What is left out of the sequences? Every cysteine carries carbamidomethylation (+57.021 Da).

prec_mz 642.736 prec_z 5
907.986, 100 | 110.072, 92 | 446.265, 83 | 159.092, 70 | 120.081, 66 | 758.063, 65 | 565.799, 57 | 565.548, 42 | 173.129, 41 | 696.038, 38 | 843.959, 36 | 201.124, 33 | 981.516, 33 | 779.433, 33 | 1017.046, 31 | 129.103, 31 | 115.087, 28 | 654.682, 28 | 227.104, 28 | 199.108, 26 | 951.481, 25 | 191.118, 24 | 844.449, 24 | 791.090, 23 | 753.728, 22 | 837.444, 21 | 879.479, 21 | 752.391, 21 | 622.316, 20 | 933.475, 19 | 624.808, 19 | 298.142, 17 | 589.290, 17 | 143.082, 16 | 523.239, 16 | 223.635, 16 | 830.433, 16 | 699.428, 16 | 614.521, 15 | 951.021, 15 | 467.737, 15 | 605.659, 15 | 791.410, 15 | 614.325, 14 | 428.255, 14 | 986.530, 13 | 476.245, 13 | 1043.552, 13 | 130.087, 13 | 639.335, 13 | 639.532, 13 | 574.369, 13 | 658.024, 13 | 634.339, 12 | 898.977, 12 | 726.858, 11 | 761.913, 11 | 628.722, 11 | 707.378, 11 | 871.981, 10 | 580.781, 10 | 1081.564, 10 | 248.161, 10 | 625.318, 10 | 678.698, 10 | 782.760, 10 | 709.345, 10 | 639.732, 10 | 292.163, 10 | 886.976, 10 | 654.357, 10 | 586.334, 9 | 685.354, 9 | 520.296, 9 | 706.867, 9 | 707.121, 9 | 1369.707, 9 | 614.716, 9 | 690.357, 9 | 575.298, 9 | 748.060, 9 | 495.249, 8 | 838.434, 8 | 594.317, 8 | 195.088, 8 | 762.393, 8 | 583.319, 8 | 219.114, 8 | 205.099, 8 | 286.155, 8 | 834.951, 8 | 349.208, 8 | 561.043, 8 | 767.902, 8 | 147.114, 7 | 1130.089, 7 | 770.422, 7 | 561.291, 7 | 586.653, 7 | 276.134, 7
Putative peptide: AAWGHVSKNPEAFGAECLIRLFTAHPTTK, probability 0.99
Modified residues: only the fixed ones | Chemical formula: C145H221N41O40S | Cleavages seen: 21 of 28 | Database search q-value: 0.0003 | Species: Pogona vitticeps | Precursor neutral mass: 3208.644 Da | Order not fixed by the main ion series: W3-H5, R20-T23
Fragment assignments: y1 +K 147.114 | y2 +T 248.161 | y3 +T 349.208 | y4 +P 446.265 | y4(2+) 223.635 | y5 +H 583.319 | y5(2+) 292.163 | y6 +A 654.357 | y10(2+) 586.334 | y12(2+) +LI 699.428 | y13(2+) +C 779.433 | y14(2+) +E 843.959 | y15(2+) +A 879.479 | y15(3+) 586.653 | y16(2+) +G 907.986 | y16(3+) 605.659 | y17(2+) +F 981.516 | y17(3+) 654.682 | y18(2+) +A 1017.046 | y19(2+) +E 1081.564 | y20(2+) +P 1130.089 | y20(3+) 753.728 | b2 +AA 143.082 | b5 +WGH 523.239 | b6 +V 622.316 | b7 +S 709.345 | b8 +K 837.444 | b9 +N 951.481 | b9(2+) 476.245 | b11(2+) +PE 589.290 | b12(2+) +A 624.808 | b14(2+) +FG 726.858 | y1-H2O 129.103 | y1-NH3 130.087 | y4-H2O 428.255 | y13-H2O(2+) 770.422 | y14-H2O(2+) 834.951 | y16-H2O(2+) 898.977 | b9-H2O 933.475 | b9-NH3(2+) 467.737 | b11-NH3(2+) 580.781 | a2 115.087 | a5 495.249 | a6 594.317 | p-NH3(5+) 639.335 | AF-CO internal 191.118 | GH internal 195.088 | PT internal 199.108 | FG internal 205.099 | AF internal 219.114 | PE internal 227.104 | AFG internal 276.134 | PEA internal 298.142 | imm(H) 110.072 | imm(F) 120.081 | imm(W) 159.092 | p-NH3(5+) isotope 639.532 | p-NH3(5+) 2nd isotope 639.732

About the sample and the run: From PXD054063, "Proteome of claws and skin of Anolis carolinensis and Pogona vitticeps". The study's record names Anolis carolinensis and Pogona vitticeps. The sample: material: back skin. The protease used was trypsin. Fragment spectra were generated by HCD and measured on Orbitrap Exploris 480.